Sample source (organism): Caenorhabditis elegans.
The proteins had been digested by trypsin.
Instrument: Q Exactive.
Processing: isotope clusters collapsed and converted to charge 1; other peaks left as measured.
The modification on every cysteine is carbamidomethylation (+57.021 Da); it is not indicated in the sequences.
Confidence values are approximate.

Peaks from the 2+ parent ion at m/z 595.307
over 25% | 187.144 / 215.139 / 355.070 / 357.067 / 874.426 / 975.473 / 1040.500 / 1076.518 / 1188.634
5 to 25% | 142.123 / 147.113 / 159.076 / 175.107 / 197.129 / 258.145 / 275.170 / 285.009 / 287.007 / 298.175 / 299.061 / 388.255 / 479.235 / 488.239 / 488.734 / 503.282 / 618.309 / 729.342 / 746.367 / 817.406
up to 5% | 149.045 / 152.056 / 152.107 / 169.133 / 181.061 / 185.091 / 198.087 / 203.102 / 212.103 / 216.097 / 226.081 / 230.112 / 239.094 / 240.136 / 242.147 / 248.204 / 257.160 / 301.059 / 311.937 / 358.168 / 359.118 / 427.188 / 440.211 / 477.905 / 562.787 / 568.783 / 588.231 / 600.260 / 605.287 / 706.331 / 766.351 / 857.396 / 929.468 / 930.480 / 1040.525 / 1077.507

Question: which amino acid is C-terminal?
K (lysine).

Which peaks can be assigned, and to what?
975.473 y9, 187.144 a2, 874.426 y8, 215.139 b2, 1076.518 y10, 197.129 b2-H2O, 147.113 y1, 746.367 y6, 618.309 y5, 817.406 y7, 159.076 internal-TG, 258.145 y2-NH3, 388.255 y3, 298.175 b3-H2O, 275.170 y2, 503.282 y4, 488.239 y9²⁺, 479.235 y9-H2O²⁺, 729.342 y6-NH3, 175.107 internal-TT-CO, 257.160 y2-H2O, 212.103 internal-TGA-H2O, 203.102 internal-TT, 230.112 internal-TGA, 185.091 internal-TT-H2O, 857.396 y8-NH3, 359.118 internal-QDD, 242.147 internal-LQ

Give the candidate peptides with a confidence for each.
ITTGAQDDLQK (confidence 0.99)

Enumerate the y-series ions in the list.
y1, y2, y3, y4, y5, y6, y7, y8, y9 and y10.